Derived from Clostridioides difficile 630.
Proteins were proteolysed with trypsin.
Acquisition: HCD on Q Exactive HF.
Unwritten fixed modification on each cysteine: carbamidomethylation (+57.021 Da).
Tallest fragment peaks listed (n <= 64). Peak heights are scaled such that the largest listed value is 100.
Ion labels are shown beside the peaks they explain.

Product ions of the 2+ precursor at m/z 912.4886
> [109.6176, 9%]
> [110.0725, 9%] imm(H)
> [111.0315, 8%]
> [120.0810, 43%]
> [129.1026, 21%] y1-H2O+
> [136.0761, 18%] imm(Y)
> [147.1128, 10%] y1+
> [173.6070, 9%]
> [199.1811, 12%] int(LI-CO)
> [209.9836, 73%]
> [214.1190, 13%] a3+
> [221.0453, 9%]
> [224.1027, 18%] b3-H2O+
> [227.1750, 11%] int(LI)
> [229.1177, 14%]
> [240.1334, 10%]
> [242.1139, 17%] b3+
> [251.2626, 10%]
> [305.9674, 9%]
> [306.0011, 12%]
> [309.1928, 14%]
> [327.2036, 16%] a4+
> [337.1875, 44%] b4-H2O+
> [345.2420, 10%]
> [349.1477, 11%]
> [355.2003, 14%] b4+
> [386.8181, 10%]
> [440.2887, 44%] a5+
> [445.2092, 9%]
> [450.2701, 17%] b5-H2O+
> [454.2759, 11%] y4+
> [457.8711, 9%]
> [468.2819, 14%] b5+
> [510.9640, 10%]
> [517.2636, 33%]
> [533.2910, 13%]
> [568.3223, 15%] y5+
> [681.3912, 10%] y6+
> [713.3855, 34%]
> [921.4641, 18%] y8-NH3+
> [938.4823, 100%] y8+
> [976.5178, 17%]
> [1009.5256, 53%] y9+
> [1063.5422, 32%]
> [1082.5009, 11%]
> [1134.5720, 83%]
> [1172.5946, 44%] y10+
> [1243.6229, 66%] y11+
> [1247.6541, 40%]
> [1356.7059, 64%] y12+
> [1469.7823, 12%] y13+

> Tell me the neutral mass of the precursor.
M = (m/z − 1.00728) × 2 = 1822.963 Da.

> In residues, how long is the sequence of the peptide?
It contains 17 residues.

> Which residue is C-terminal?
K (lysine).

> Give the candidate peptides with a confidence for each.
GPSLIIAYAPCINHGLK (prob. 0.90)

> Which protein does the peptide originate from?
Pyruvate:ferredoxin oxidoreductase (pfo, Q183B6), residues 1072 to 1088.